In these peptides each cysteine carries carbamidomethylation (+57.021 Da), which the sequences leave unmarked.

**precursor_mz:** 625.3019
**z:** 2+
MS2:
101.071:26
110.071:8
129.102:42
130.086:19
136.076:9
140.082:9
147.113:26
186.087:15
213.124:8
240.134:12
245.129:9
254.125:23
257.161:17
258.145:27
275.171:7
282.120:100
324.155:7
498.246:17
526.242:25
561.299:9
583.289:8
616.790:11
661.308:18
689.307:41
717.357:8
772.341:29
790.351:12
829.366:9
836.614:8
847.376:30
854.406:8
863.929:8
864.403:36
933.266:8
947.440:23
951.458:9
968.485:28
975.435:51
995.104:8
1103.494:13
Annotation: nothing assigned
What it could be: no peptide assigned
Observed mass: 1248.589 Da

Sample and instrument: The sample under study is from Borreliella burgdorferi. Sample details: run type: fraction series; strain: B31-5A4; extract: total proteome, high pH reversed-phase fractionation; fraction: fraction 2.